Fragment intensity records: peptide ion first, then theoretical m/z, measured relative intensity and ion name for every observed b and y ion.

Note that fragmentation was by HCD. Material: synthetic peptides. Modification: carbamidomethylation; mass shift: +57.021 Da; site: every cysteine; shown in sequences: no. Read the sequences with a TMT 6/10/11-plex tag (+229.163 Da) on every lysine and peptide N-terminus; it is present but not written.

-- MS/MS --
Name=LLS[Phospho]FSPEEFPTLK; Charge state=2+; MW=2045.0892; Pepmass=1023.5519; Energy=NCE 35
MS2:
mass: 343.254, rel: 709, ion: b_1; mass: 376.276, rel: 699, ion: y_1; mass: 456.338, rel: 450, ion: b_2; mass: 489.360, rel: 230, ion: y_2; mass: 590.407, rel: 60, ion: y_3
mass: 595.337, rel: 30, ion: y_8 2+; mass: 687.460, rel: 999, ion: y_4; mass: 834.529, rel: 320, ion: y_5; mass: 857.437, rel: 60, ion: b_5; mass: 963.571, rel: 110, ion: y_6
mass: 1083.532, rel: 20, ion: b_7; mass: 1092.614, rel: 30, ion: y_7; mass: 1189.667, rel: 450, ion: y_8; mass: 1212.575, rel: 30, ion: b_8; mass: 1276.699, rel: 150, ion: y_9
mass: 1423.767, rel: 70, ion: y_10

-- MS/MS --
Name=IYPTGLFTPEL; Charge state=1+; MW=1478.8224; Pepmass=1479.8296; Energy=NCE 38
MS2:
mass: 343.254, rel: 999, ion: b_1; mass: 358.197, rel: 120, ion: y_3; mass: 459.245, rel: 20, ion: y_4; mass: 506.318, rel: 799, ion: b_2; mass: 603.370, rel: 40, ion: b_3
mass: 704.418, rel: 110, ion: b_4; mass: 761.440, rel: 330, ion: b_5; mass: 874.524, rel: 240, ion: b_6; mass: 1021.592, rel: 100, ion: b_7; mass: 1122.640, rel: 30, ion: b_8

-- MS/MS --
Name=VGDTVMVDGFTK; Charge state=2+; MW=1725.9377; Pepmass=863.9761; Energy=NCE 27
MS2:
mass: 329.239, rel: 250, ion: b_1; mass: 376.276, rel: 190, ion: y_1; mass: 386.260, rel: 60, ion: b_2; mass: 477.323, rel: 120, ion: y_2; mass: 501.287, rel: 879, ion: b_3
mass: 602.335, rel: 120, ion: b_4; mass: 624.392, rel: 30, ion: y_3; mass: 681.413, rel: 999, ion: y_4; mass: 701.403, rel: 240, ion: b_5; mass: 796.440, rel: 250, ion: y_5
mass: 832.444, rel: 250, ion: b_6; mass: 895.509, rel: 160, ion: y_6; mass: 931.512, rel: 170, ion: b_7; mass: 1026.549, rel: 200, ion: y_7; mass: 1046.539, rel: 699, ion: b_8
mass: 1125.618, rel: 70, ion: y_8; mass: 1226.665, rel: 360, ion: y_9; mass: 1250.629, rel: 60, ion: b_10; mass: 1398.714, rel: 120, ion: y_11

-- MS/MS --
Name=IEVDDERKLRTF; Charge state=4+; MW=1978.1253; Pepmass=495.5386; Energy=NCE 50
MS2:
mass: 166.086, rel: 220, ion: y_1; mass: 267.134, rel: 100, ion: y_2; mass: 343.254, rel: 879, ion: b_1; mass: 350.564, rel: 20, ion: y_6 3+; mass: 393.578, rel: 100, ion: y_7 3+
mass: 423.235, rel: 100, ion: y_3; mass: 447.292, rel: 120, ion: y_5 2+; mass: 472.297, rel: 999, ion: b_2; mass: 536.319, rel: 110, ion: y_4; mass: 571.365, rel: 120, ion: b_3
mass: 589.864, rel: 30, ion: y_7 2+; mass: 686.392, rel: 210, ion: b_4; mass: 722.414, rel: 20, ion: b_8 2+; mass: 801.419, rel: 170, ion: b_5

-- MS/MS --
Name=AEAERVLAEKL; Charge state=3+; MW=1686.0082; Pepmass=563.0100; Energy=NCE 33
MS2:
mass: 132.102, rel: 71, ion: y_1; mass: 301.207, rel: 143, ion: b_1; mass: 393.719, rel: 999, ion: b_5 2+; mass: 430.250, rel: 428, ion: b_2; mass: 489.360, rel: 500, ion: y_2
mass: 499.795, rel: 107, ion: b_7 2+; mass: 501.287, rel: 321, ion: b_3; mass: 529.350, rel: 714, ion: y_7 2+; mass: 535.314, rel: 357, ion: b_8 2+; mass: 599.835, rel: 500, ion: b_9 2+
mass: 618.402, rel: 500, ion: y_3; mass: 629.390, rel: 714, ion: y_9 2+; mass: 630.330, rel: 321, ion: b_4; mass: 689.440, rel: 714, ion: y_4; mass: 693.911, rel: 214, ion: y_10 2+
mass: 802.524, rel: 321, ion: y_5; mass: 901.592, rel: 321, ion: y_6

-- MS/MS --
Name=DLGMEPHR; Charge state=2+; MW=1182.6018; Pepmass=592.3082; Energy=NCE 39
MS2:
mass: 175.119, rel: 999, ion: y_1; mass: 312.178, rel: 40, ion: y_2; mass: 345.197, rel: 500, ion: b_1; mass: 409.231, rel: 839, ion: y_3; mass: 458.281, rel: 160, ion: b_2
mass: 505.252, rel: 40, ion: b_7 2+; mass: 515.303, rel: 440, ion: b_3; mass: 538.273, rel: 30, ion: y_4; mass: 646.343, rel: 440, ion: b_4; mass: 669.314, rel: 30, ion: y_5
mass: 726.335, rel: 160, ion: y_6; mass: 775.386, rel: 899, ion: b_5; mass: 839.419, rel: 460, ion: y_7; mass: 872.439, rel: 150, ion: b_6; mass: 1009.497, rel: 140, ion: b_7

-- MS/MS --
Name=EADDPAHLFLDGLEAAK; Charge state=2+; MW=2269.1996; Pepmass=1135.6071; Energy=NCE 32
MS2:
mass: 359.213, rel: 70, ion: b_1; mass: 376.276, rel: 193, ion: y_1; mass: 430.250, rel: 35, ion: b_2; mass: 447.313, rel: 105, ion: y_2; mass: 518.350, rel: 140, ion: y_3
mass: 545.277, rel: 298, ion: b_3; mass: 647.393, rel: 105, ion: y_4; mass: 660.304, rel: 999, ion: b_4; mass: 757.357, rel: 18, ion: b_5; mass: 760.477, rel: 18, ion: y_5
mass: 805.959, rel: 70, ion: y_13 2+; mass: 817.498, rel: 456, ion: y_6; mass: 828.394, rel: 105, ion: b_6; mass: 876.936, rel: 18, ion: b_14 2+; mass: 912.454, rel: 18, ion: b_15 2+
mass: 932.525, rel: 88, ion: y_7; mass: 956.504, rel: 35, ion: y_16 2+; mass: 965.453, rel: 140, ion: b_7; mass: 1045.609, rel: 70, ion: y_8; mass: 1078.537, rel: 88, ion: b_8
mass: 1192.677, rel: 140, ion: y_9; mass: 1225.605, rel: 35, ion: b_9; mass: 1305.762, rel: 70, ion: y_10; mass: 1442.820, rel: 35, ion: y_11; mass: 1453.716, rel: 70, ion: b_11
mass: 1610.910, rel: 105, ion: y_13; mass: 1725.937, rel: 18, ion: y_14